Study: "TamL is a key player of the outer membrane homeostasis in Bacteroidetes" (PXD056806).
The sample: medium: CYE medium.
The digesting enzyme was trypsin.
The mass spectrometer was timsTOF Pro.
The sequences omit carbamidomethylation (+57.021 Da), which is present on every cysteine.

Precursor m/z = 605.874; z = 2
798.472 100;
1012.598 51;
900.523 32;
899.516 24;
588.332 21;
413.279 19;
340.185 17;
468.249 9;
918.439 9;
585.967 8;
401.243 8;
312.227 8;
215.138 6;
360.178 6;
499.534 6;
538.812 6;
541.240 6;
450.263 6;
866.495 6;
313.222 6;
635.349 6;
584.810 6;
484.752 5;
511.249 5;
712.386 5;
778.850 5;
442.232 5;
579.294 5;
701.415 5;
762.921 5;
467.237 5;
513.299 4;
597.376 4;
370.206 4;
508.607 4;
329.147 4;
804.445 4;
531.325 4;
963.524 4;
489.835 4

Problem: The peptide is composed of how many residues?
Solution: Residues: 11.

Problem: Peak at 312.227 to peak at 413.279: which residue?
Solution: Delta = 101.052; match: threonine (T) (residue mass 101.048).

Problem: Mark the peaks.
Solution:
- 215.138: int(LT)
- 312.227: b3
- 313.222: y3-H2O
- 329.147: int(EQA)
- 340.185: int(PLE)
- 413.279: b4
- 442.232: int(LEQA)
- 450.263: y8 2+
- 588.332: y5
- 701.415: y6
- 798.472: y7
- 899.516: y8
- 1012.598: y9

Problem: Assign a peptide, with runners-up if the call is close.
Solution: VVLTPLEQAIK (near certain, 99%)